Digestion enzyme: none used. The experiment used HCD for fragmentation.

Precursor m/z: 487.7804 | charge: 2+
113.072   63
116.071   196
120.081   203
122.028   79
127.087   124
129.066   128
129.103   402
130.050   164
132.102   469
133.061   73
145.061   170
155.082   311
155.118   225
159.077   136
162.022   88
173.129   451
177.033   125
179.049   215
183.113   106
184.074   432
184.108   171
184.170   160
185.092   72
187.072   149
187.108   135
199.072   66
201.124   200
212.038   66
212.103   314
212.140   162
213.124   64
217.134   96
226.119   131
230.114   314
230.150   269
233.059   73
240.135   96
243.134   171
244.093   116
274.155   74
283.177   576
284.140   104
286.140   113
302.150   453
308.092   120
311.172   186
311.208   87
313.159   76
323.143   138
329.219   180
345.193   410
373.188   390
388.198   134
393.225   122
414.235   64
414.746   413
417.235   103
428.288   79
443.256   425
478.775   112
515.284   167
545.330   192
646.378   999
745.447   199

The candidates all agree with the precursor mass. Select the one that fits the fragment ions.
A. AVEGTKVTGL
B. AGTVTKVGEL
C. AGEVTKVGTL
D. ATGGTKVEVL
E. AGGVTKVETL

Answer: B
The matched b and y ions number 1 for A, 7 for B, 2 for C, 3 for D and 2 for E.

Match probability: 0.99
Peak annotations:
129.066: b2
132.102: y1
212.103: b3-H2O
230.114: b3
243.134: y2-H2O
286.140: int. VGE
311.172: b4-H2O
311.208: int. VTK-H2O
329.219: int. VTK
414.235: int. KVGE
414.746: y8-H2O^2
417.235: y4
428.288: int. VTKV
443.256: y9-H2O^2
478.775: parent-H2O^2
545.330: y5
646.378: y6
745.447: y7